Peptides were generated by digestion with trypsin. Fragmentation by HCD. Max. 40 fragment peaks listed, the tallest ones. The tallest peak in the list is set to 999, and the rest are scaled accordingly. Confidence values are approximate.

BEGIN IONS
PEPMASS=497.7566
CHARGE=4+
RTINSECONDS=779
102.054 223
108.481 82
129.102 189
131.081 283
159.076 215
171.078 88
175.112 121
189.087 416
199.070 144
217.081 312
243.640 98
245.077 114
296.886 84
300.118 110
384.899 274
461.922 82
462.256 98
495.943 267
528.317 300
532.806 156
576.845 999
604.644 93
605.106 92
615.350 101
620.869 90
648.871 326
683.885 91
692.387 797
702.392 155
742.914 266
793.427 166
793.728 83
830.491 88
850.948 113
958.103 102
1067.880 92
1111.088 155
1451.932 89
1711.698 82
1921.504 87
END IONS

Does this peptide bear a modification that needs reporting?
No modification to report.

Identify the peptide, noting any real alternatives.
ASEDTTSGSPPKKSSAGPKR (confidence 99%)

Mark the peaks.
102.054 (imm. E) | 131.081 (a2) | 159.076 (b2) | 171.078 (int TS-H2O) | 189.087 (int TS) | 199.070 (int SE-H2O) | 217.081 (int SE) | 245.077 (int ED) | 384.899 (y11+++) | 461.922 (y14+++) | 462.256 (y14+++ isotope) | 528.317 (y5) | 576.845 (y11++) | 615.350 (y6) | 648.871 (y13++) | 683.885 (y14-NH3++) | 692.387 (y14++) | 702.392 (y7) | 742.914 (y15++) | 793.427 (y16++) | 830.491 (y8) | 850.948 (y17++)

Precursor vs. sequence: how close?
The computed m/z is 497.7565; the error is therefore +0.1 ppm.